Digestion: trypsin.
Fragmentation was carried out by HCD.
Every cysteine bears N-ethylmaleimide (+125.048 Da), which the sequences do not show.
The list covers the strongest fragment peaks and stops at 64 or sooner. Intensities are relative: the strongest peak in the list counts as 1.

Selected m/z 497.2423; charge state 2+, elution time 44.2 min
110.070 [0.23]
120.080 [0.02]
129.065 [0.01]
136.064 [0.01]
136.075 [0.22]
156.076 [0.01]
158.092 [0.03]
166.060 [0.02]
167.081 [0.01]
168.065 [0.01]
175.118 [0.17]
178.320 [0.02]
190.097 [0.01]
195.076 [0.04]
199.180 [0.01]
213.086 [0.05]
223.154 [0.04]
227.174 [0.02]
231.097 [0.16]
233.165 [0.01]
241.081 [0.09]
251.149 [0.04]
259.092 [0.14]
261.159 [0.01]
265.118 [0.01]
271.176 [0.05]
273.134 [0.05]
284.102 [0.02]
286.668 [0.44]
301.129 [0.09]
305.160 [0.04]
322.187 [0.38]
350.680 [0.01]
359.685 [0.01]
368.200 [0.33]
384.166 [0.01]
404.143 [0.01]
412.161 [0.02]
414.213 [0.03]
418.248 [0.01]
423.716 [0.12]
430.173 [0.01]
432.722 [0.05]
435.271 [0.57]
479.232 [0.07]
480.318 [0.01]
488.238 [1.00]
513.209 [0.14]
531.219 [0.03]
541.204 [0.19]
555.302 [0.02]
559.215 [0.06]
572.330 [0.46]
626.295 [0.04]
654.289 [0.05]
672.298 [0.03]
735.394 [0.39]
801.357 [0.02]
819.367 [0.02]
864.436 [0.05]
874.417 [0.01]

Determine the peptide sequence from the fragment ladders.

Taking the precursor at m/z 497.2423 with its charge of 2+, we get a neutral mass of 992.470 Da.

With water plus a proton (19.018) as the starting point, the y ladder from the C-terminus reads:
y1 175.118: +156.100 = R
y2 322.187: +147.069 = F
y3 435.271: +113.084 = L/I
y4 572.330: +137.059 = H
y5 735.394: +163.064 = Y
y6 864.436: +129.042 = E
Remainder from the last y ion to MH+: 129.04 = E

Series: b; read from: N-terminus; start: a proton (1.007):
b2 259.092: +258.085 = maybe E + E
b4 559.215: +300.123 = a gap, perhaps H + Y, or N + W
b5 672.298: +113.083 = L/I
b6 819.367: +147.069 = F
Gap between the last b ion and the whole peptide (MH+, less water): 156.10 = R

Peptide: EEYHIFR | calculated mass: 992.472 Da. The mass differences alone cannot distinguish L from I.

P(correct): 0.99
Explained peaks: 175.118 y1; 322.187 y2; 435.271 y3; 572.330 y4; 286.668 y4(2+); 735.394 y5; 368.200 y5(2+); 864.436 y6; 432.722 y6(2+); 259.092 b2; 559.215 b4; 672.298 b5; 819.367 b6; 158.092 y1-NH3; 305.160 y2-NH3; 418.248 y3-NH3; 555.302 y4-NH3; 359.685 y5-NH3(2+); 423.716 y6-H2O(2+); 241.081 b2-H2O; 404.143 b3-H2O; 541.204 b4-H2O; 654.289 b5-H2O; 801.357 b6-H2O; 231.097 a2; 531.219 a4; 488.238 p-H2O(2+); 223.154 int. HI-CO; 233.165 int. IF-CO; 251.149 int. HI; 261.159 int. IF; 273.134 int. YH-CO; 301.129 int. YH; 412.161 int. EYH-H2O; 414.213 int. YHI; 430.173 int. EYH; 110.070 Imm-H; 120.080 Imm-F; 136.075 Imm-Y